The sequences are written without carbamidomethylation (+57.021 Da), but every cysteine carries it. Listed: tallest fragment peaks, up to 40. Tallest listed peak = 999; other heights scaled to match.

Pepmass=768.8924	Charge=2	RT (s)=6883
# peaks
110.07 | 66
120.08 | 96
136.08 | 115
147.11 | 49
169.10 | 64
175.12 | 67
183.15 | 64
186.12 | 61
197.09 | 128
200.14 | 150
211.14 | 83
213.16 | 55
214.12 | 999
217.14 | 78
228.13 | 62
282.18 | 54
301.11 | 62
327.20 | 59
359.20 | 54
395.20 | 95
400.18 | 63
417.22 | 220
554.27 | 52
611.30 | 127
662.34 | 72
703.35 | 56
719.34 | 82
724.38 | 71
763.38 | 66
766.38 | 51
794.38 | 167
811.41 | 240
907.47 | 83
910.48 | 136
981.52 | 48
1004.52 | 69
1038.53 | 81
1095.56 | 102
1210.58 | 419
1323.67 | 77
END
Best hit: VNIN(deam)GGAVSLGHPIGM (99%)
Modified residues: deamidation on N4
Formula: C66H109N19O21S
Calculated mass: 1535.7766 Da
Mass error: -4.1 ppm
Intensity explained: 75%
Bonds covered: 11 of 15
Protein match: Acetyl-CoA acetyltransferase, mitochondrial (ACAT1, P24752)
Residues: 374-389
Protein's organism: Homo sapiens
Fragment matches:
y4	417.22
y5	554.27
y6	611.30
y7	724.38
y8	811.41
y9	910.48
y10	981.52
y11	1038.53
y12	1095.56
y13	1210.58
y14	1323.67
y14²⁺	662.34
b2	214.12
b3	327.20
b2-NH3	197.09
a2	186.12
internal PI-CO	183.15
internal NI-CO	200.14
internal PI	211.14
internal NI	228.13
internal N(deam)GGA	301.11
internal SLGH	395.20
internal NIN(deam)G	400.18
imm H	110.07

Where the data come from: Source organism: Homo sapiens. Cells lysed in SDS buffer, briefly run on NuPAGE gel, in-gel trypsin digestion; nanoACQUITY UPLC BEH C18 245 min gradient, Q Exactive Plus or HF, top-20 DDA; MaxQuant LFQ. The sample: material: cultured cells; medium: RPMI 1640 with 10% fetal calf serum. For these spectra the fragmentation method was HCD.